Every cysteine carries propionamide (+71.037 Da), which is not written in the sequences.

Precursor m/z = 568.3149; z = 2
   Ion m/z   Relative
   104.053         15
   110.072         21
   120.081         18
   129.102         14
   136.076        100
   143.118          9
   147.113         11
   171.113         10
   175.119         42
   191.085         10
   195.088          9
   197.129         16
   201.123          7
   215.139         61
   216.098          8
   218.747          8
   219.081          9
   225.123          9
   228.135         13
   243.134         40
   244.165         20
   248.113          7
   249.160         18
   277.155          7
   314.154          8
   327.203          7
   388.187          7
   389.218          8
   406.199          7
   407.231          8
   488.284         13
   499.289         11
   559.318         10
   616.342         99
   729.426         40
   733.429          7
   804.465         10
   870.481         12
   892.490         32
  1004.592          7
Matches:
1. MSLAVNIYPK (98%)
Modified residues: none | Formula: C52H86N12O14S | Theoretical neutral mass: 1134.6107 Da | Matched intensity: 28% | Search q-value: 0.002 | Observed mass: 1134.615 Da
Ions assigned: {"Imm-M": 104.053, "y1-H2O": 129.102, "Imm-Y": 136.076, "y1": 147.113, "a2": 191.085, "b2": 219.081, "y2": 244.165, "b3-H2O": 314.154, "int. VNI": 327.203, "y3": 407.231, "y6": 733.429, "y7": 804.465}
Likely interfering peptide: ELYLGAVVDR (2+), giving y1 175.119, b2 243.134, y3 389.218, b3 406.199, y4 488.284, y6 616.342, y7 729.426, y8 892.490

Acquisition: The peptides come from proteins digested with trypsin. The instrument was Q Exactive.